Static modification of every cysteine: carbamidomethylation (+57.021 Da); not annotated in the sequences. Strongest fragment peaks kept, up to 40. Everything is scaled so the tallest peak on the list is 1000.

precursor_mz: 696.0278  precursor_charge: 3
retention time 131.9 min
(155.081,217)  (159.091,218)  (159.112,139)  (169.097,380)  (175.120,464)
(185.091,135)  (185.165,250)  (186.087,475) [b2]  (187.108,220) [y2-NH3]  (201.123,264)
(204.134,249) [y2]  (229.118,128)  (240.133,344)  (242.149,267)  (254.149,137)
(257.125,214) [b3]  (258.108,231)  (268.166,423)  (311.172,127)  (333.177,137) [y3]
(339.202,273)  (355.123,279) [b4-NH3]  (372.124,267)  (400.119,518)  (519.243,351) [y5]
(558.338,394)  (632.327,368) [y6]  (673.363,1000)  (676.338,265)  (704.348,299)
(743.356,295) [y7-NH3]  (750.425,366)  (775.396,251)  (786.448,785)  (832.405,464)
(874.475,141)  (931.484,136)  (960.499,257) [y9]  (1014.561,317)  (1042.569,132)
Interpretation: ANADLIGTIQESLQIADEGK
Posterior probability: 90%
Modifications: none | Monoisotopic mass: 2085.0590 Da | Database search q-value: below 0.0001
Another precursor seems to contribute: TTLDVLTAEQDLLDAQLAR [z=3] - y1 175.12, y5 558.34, y6 673.36, y7 786.45, y9 1014.56

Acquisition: Species listed for the study: Alteromonas macleodii and Ruegeria pomeroyi DSS-3. The proteins underwent trypsin digestion. Note that the instrument was Orbitrap Fusion.